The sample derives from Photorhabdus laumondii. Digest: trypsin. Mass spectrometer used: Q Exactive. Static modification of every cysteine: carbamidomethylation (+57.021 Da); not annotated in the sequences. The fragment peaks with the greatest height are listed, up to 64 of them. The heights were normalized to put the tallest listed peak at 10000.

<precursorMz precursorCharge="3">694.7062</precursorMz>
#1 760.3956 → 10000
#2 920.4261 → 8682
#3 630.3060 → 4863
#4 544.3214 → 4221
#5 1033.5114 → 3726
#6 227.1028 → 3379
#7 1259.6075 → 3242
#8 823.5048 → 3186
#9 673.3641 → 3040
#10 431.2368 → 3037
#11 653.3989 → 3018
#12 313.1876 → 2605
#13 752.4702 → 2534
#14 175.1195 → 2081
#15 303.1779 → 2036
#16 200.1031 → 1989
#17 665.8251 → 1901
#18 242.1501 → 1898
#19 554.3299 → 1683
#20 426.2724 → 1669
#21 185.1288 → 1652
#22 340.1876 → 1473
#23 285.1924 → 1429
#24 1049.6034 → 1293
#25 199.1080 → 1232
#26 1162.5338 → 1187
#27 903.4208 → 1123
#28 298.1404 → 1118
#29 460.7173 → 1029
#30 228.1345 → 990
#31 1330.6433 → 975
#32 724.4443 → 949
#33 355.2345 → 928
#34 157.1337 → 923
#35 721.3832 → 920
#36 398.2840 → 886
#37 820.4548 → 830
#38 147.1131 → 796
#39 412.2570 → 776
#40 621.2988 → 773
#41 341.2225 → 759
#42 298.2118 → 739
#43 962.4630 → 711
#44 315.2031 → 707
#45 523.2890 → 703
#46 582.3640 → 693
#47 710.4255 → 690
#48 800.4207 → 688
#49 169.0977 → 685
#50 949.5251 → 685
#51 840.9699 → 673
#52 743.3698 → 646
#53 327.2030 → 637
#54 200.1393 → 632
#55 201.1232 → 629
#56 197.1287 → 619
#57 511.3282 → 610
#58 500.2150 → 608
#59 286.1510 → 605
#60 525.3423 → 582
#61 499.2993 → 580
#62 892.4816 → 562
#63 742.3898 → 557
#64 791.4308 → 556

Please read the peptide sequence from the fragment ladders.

The precursor ion (m/z 694.7062, charge 3+) has a neutral mass of 2081.097 Da.

For the y series, read from the C-terminus and start from water plus a proton (19.018):
y1 175.1195: +156.1017 = R
y2 303.1779: +128.0584 = Q
y3 431.2368: +128.0589 = Q
y4 544.3214: +113.0846 = L/I
y5 673.3641: +129.0427 = E
y6 760.3956: +87.0315 = S
y7 920.4261: +160.0305 = C(+57.02)
y8 1033.5114: +113.0853 = L/I
y10 1259.6075: +226.0961 = a mass that would fit E + P
y11 1330.6433: +71.0358 = A
Difference between MH+ and the last y ion: 751.46 = an unassigned stretch

The b ions, taken from the N-terminus, build up from a proton (1.007):
b? 200.1031: +199.0958 = a mass that would fit A + Q
b? 313.1876: +113.0845 = L/I
b? 426.2724: +113.0848 = L/I
b? 554.3299: +128.0575 = Q
b? 653.3989: +99.0690 = V
b? 752.4702: +99.0713 = V
b? 823.5048: +71.0346 = A
b? 1049.6034: +226.0986 = a mass that would fit E + P

Together the steps give [199.0958]LLQVVA[226.0986]LCSELQQR, with each open stretch written as its mass. Any L could be I.

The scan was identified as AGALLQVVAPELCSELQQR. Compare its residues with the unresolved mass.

AGA weighs 199.096, for the gap of 199.0958.
PE weighs 226.095, for the gap of 226.0986.
The whole peptide comes to 2081.094 Da, against 2081.097 measured.

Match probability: 99%
Peak assignments: 760.3956 y6+, 920.4261 y7+, 630.3060 y10++, 544.3214 y4+, 1033.5114 y8+, 227.1028 internal-PE, 1259.6075 y10+, 823.5048 b9+, 673.3641 y5+, 431.2368 y3+, 653.3989 b7+, 313.1876 b4+, 752.4702 b8+, 175.1195 y1+, 303.1779 y2+, 200.1031 b3+, 665.8251 y11++, 242.1501 internal-LQ, 554.3299 b6+, 426.2724 b5+, 185.1288 internal-AL, 340.1876 internal-PEL, 285.1924 a4+, 1049.6034 b11+, 199.1080 internal-PE-CO, 298.1404 internal-APE, 460.7173 y7++, 228.1345 internal-QV, 1330.6433 y11+, 355.2345 internal-LLQ, 157.1337 internal-AL-CO, 621.2988 y10-H2O++, 341.2225 internal-LQV, 298.2118 internal-ALL, 169.0977 internal-AP, 743.3698 y6-NH3+, 327.2030 internal-QVV, 200.1393 internal-QV-CO, 500.2150 internal-PELC, 286.1510 y2-NH3+, 742.3898 y6-H2O+